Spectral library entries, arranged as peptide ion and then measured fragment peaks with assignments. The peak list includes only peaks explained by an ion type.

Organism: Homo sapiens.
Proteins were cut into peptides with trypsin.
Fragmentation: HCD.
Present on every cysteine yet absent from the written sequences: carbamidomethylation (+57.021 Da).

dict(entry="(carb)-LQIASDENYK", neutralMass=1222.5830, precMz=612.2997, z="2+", msms=[
    (129.102,66.1,"a1"),
    (130.086,14.1,"y1-NH3"),
    (136.076,23.3,"Y immonium"),
    (147.113,21.9,"y1"),
    (157.097,36.5,"b1"),
    (185.129,5.8,"IA internal"),
    (214.155,21.6,"QI-CO internal"),
    (242.150,100.0,"QI internal"),
    (244.093,7.0,"EN internal"),
    (245.077,6.3,"DE internal"),
    (257.161,8.4,"a2"),
    (268.129,13.9,"b2-NH3"),
    (285.156,59.2,"b2"),
    (310.176,25.1,"y2"),
    (359.121,6.6,"DEN internal"),
    (398.240,10.1,"b3"),
    (407.191,9.7,"y3-NH3"),
    (424.218,23.6,"y3"),
    (446.151,11.7,"SDEN internal"),
    (525.250,8.6,"y9-H2O^2"),
    (535.251,7.1,"y4-H2O"),
    (553.261,22.4,"y4"),
    (668.289,14.6,"y5"),
    (737.312,6.1,"y6-H2O"),
    (755.321,43.3,"y6"),
    (808.344,10.9,"y7-H2O"),
    (826.357,78.8,"y7"),
    (921.431,8.3,"y8-H2O"),
    (939.442,37.6,"y8"),
    (1050.478,6.1,"y9-NH3"),
    (1077.484,9.8,"b9")
])
Estimated probability: 99%

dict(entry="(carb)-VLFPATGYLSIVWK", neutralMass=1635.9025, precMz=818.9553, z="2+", msms=[
    (120.081,20.3,"F immonium"),
    (129.102,5.3,"y1-H2O"),
    (130.086,2.9,"y1-NH3"),
    (136.075,5.2,"Y immonium"),
    (141.102,6.8,"PA-CO internal"),
    (143.081,51.7,"b1"),
    (147.112,6.6,"y1"),
    (159.091,7.5,"W immonium"),
    (169.097,9.8,"PA internal"),
    (213.159,4.0,"IV internal"),
    (217.133,3.3,"FP-CO internal"),
    (228.170,9.6,"a2"),
    (245.129,4.0,"FP internal"),
    (252.133,4.0,"PAT-H2O internal"),
    (256.165,100.0,"b2"),
    (270.144,7.5,"PAT internal"),
    (316.165,3.8,"y2-NH3"),
    (327.164,3.0,"PATG internal"),
    (333.191,13.4,"y2"),
    (403.235,8.3,"b3"),
    (432.261,7.3,"y3"),
    (490.228,7.1,"PATGY internal"),
    (545.340,5.5,"y4"),
    (603.310,12.9,"PATGYL internal"),
    (608.839,10.4,"y11-H2O^2"),
    (617.842,17.3,"y11^2"),
    (632.373,12.5,"y5"),
    (691.373,7.3,"y12^2"),
    (745.462,7.1,"y6"),
    (908.517,3.7,"y7"),
    (965.542,11.7,"y8"),
    (1066.591,16.7,"y9"),
    (1137.622,8.9,"y10"),
    (1216.671,3.4,"y11-H2O"),
    (1234.678,65.3,"y11"),
    (1381.745,4.8,"y12")
])
Estimated probability: 99%

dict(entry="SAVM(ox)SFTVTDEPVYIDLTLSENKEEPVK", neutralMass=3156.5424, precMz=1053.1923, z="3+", msms=[
    (235.075,25.0,"M(ox)S internal"),
    (240.135,6.3,"b3-H2O"),
    (247.111,16.2,"VM(ox) internal"),
    (258.145,38.4,"b3"),
    (277.154,5.3,"YI internal"),
    (318.146,15.5,"AVM(ox) internal"),
    (343.235,34.8,"y3"),
    (360.192,8.7,"PVY internal"),
    (382.145,5.5,"M(ox)SF internal"),
    (387.170,6.1,"b4-H2O"),
    (405.180,45.7,"b4"),
    (454.269,5.6,"y4-H2O"),
    (472.275,13.6,"y4"),
    (575.285,5.3,"b6-CH4SO"),
    (588.306,8.5,"PVYID internal"),
    (621.275,16.2,"b6-H2O"),
    (639.284,15.9,"b6"),
    (722.319,6.4,"b7-H2O"),
    (740.333,7.1,"b7"),
    (843.466,6.1,"y7"),
    (889.458,17.3,"y15^2"),
    (987.528,40.3,"y17^2"),
    (1043.043,7.7,"y18-H2O^2"),
    (1043.531,6.2,"y18-NH3^2"),
    (1059.539,39.0,"y9"),
    (1109.576,29.8,"y19^2"),
    (1151.087,7.7,"y20-H2O^2"),
    (1160.092,100.0,"y20^2"),
    (1172.621,21.9,"y10"),
    (1209.607,42.1,"y21^2"),
    (1260.151,66.2,"y22^2"),
    (1273.673,36.4,"y11"),
    (1333.672,23.1,"y23^2"),
    (1377.192,29.5,"y24^2"),
    (1386.742,19.8,"y12"),
    (1450.690,8.0,"y25^2"),
    (1501.771,52.0,"y13"),
    (1614.848,29.4,"y14"),
    (1777.919,21.9,"y15"),
    (1974.052,20.0,"y17"),
    (1975.056,30.2,"y17 13C")
])
Estimated probability: 99%

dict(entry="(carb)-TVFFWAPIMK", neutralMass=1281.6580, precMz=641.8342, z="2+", msms=[
    (120.081,64.7,"F immonium"),
    (129.102,14.7,"y1-H2O"),
    (130.086,5.5,"y1-NH3"),
    (145.061,4.6,"b1"),
    (147.113,12.0,"y1"),
    (159.091,10.3,"W immonium"),
    (183.149,24.2,"PI-CO internal"),
    (211.143,24.8,"PI internal"),
    (226.118,81.4,"b2-H2O"),
    (244.128,39.3,"b2"),
    (245.129,4.5,"IM internal"),
    (260.142,4.4,"y2-H2O"),
    (267.149,15.5,"FF-CO internal"),
    (278.152,28.2,"y2"),
    (282.180,9.3,"API internal"),
    (295.144,5.3,"FF internal"),
    (342.183,5.0,"PIM internal"),
    (363.202,4.6,"a3"),
    (391.194,32.4,"b3"),
    (391.237,5.0,"y3"),
    (488.289,100.0,"y4"),
    (538.264,11.1,"b4"),
    (559.325,31.4,"y5"),
    (745.404,45.2,"y6"),
    (892.470,26.7,"y7"),
    (1039.547,19.4,"y8")
])
Estimated probability: 99%

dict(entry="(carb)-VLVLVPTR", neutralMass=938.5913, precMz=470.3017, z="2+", msms=[
    (143.081,39.7,"b1"),
    (158.092,1.3,"y1-NH3"),
    (171.113,3.1,"PT-CO internal"),
    (175.118,13.1,"y1"),
    (185.164,20.4,"LV-CO internal"),
    (197.128,1.4,"VP internal"),
    (199.107,3.0,"PT internal"),
    (213.159,18.2,"LV internal"),
    (228.170,3.5,"a2"),
    (256.165,60.5,"b2"),
    (259.139,2.1,"y2-NH3"),
    (276.166,1.7,"y2"),
    (312.226,2.6,"VLV internal"),
    (326.243,2.2,"LVL internal"),
    (327.238,2.6,"a3"),
    (355.233,20.5,"b3"),
    (356.192,21.2,"y3-NH3"),
    (373.218,34.8,"y3"),
    (455.261,2.5,"y4-NH3"),
    (468.316,1.8,"b4"),
    (472.286,43.3,"y4"),
    (585.369,100.0,"y5"),
    (684.437,61.5,"y6"),
    (797.521,26.0,"y7")
])
Estimated probability: 99%

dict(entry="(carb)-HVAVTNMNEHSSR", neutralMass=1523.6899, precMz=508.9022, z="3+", msms=[
    (143.117,37.3,"VA-CO internal"),
    (153.076,71.3,"a1"),
    (171.112,46.4,"VA internal"),
    (173.128,19.4,"VT-CO internal"),
    (175.118,66.6,"y1"),
    (181.072,96.8,"b1"),
    (201.123,33.5,"VT internal"),
    (216.097,34.7,"TN internal"),
    (243.624,19.3,"y4^2"),
    (262.150,19.8,"y2"),
    (280.140,40.8,"b2"),
    (349.182,69.4,"y3"),
    (351.173,28.9,"b3"),
    (430.684,18.2,"y7^2"),
    (486.240,92.4,"y4"),
    (487.706,21.5,"y8^2"),
    (529.716,24.5,"y9-NH3^2"),
    (538.228,56.0,"y9^2"),
    (587.761,24.2,"y10^2"),
    (597.272,17.9,"y5-H2O"),
    (615.278,61.5,"y5"),
    (623.278,28.6,"y11^2"),
    (729.325,100.0,"y6"),
    (860.365,47.2,"y7"),
    (957.375,21.1,"y8-NH3"),
    (974.407,37.0,"y8"),
    (1075.451,56.3,"y9")
])
Estimated probability: 99%